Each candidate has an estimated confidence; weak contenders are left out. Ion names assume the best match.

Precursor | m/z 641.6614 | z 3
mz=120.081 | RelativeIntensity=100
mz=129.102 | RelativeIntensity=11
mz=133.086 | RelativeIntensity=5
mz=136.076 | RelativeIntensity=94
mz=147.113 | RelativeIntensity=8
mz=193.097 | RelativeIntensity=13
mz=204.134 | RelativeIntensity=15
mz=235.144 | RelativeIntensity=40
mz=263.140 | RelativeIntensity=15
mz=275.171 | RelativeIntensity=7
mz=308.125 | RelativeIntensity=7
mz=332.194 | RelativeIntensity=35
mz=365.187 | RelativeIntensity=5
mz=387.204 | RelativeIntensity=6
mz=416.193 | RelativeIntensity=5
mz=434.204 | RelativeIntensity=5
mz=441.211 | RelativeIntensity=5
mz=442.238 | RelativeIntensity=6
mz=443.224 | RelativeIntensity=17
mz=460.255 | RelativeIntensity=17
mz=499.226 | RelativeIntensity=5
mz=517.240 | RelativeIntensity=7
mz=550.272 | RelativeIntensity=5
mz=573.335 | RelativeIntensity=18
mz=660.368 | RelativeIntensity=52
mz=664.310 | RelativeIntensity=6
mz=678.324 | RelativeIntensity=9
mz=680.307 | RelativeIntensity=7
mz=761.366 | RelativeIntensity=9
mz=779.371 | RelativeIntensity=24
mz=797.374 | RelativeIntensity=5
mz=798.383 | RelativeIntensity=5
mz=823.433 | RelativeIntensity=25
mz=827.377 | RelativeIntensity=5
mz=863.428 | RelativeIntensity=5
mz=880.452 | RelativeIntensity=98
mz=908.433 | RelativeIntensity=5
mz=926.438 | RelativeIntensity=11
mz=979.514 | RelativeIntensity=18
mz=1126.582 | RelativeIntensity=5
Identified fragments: 147.113 = y1 +K; 204.134 = y2 +G; 275.171 = y3 +A; 332.194 = y4 +G; 460.255 = y5 +Q; 573.335 = y6 +L; 660.368 = y7 +S; 823.433 = y8 +Y; 880.452 = y9 +G; 979.514 = y10 +V; 1126.582 = y11 +F; 263.140 = b2 +VY; 797.374 = b8; 129.102 = y1-H2O; 443.224 = y5-NH3; 863.428 = y9-NH3; 550.272 = b5-H2O; 678.324 = b7-H2O; 779.371 = b8-H2O; 926.438 = b9-H2O; 235.144 = a2; 308.125 = internal GYS; 120.081 = F immonium; 136.076 = Y immonium
Potential peptides:
1. VYTGFGATFVGYSLQGAGK	99%
Modified residues: none; Calculated mass: 1921.9574 Da; Precursor mass error: +2.6 ppm; Share of listed intensity explained: 86%; Bond coverage: 12 of 18; Protein: Mitochondrial phosphate carrier protein 2 (PIC2, P40035); Position in protein: 72-90

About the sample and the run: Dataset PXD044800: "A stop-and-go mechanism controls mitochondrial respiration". The specimen is from Saccharomyces cerevisiae. Sample conditions: material: mitochondria. The proteins had been digested by trypsin. The measurements were made on Orbitrap Exploris 480.